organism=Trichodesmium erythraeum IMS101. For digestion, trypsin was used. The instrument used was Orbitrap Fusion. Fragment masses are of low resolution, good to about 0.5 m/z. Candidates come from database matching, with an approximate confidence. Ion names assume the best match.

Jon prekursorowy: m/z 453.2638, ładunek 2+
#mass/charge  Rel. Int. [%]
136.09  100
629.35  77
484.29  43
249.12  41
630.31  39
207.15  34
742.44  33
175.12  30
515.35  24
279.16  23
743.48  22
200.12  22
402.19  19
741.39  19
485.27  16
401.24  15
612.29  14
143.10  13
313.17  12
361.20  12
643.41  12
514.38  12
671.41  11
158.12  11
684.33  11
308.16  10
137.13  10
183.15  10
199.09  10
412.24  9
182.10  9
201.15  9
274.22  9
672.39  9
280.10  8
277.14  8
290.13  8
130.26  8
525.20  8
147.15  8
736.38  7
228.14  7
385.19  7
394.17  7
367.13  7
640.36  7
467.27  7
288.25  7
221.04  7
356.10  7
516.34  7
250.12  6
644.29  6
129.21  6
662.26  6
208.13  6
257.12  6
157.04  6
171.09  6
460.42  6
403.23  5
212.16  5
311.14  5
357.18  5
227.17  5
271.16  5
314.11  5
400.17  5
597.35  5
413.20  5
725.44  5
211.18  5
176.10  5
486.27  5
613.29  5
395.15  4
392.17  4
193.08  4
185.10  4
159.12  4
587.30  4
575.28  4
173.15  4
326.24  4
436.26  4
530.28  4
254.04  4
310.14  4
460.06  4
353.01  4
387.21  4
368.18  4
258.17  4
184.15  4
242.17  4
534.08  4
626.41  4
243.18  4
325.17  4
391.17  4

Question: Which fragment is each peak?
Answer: 158.12 (y1-NH3), 175.12 (y1), 249.12 (a2), 257.12 (y2-NH3), 274.22 (y2), 277.14 (b2), 385.19 (y3-NH3), 391.17 (b3), 402.19 (y3), 403.23 (y3 iso1), 515.35 (y4), 516.34 (y4 iso1), 612.29 (y5-NH3), 613.29 (y5-NH3 iso1), 629.35 (y5), 630.31 (y5 iso1), 725.44 (y6-NH3), 742.44 (y6)

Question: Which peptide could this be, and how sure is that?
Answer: YLNIQVR
Estimated probability: 99%